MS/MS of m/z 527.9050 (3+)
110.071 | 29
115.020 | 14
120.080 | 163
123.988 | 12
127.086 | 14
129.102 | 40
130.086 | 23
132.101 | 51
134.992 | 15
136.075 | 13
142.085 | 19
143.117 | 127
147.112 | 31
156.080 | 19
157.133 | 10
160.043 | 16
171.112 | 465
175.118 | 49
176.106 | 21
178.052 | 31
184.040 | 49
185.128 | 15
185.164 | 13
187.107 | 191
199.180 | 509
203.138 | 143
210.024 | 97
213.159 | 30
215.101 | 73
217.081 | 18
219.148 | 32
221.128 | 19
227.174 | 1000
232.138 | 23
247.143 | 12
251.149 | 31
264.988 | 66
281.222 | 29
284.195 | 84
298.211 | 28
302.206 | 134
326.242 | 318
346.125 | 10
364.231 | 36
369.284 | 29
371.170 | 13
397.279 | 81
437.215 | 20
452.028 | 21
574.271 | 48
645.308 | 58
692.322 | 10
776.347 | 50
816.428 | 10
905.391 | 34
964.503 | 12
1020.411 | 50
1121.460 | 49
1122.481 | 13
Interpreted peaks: 110.071 imm. H; 120.080 imm. F; 175.118 y1; 187.107 a2; 215.101 b2; 437.215 y3; 574.271 y4; 645.308 y5; 776.347 y6; 905.391 y7; 1020.411 y8; 1121.460 y9
Proposed peptide: DVVFTDEMAHFDR
Match probability: 0.99
Other possibilities: nothing close
Elemental formula: C69H100N18O23S
Calculated monoisotopic mass: 1580.6929 Da
Precursor mass error: +0.1 ppm
Intensity explained: 18%
Bonds covered: 9 of 12
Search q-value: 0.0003
Observed mass: 1580.693 Da
Cleavage: one end was not made by the enzyme

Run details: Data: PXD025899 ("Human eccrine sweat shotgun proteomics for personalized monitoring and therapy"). Sample species: Homo sapiens. The sample: material: eccrine sweat; clinical group: healthy. Proteins were digested with trypsin. MS instrument: Q Exactive Plus. Multiply charged fragments may be listed at their singly charged m/z, since the data were charge-deconvoluted.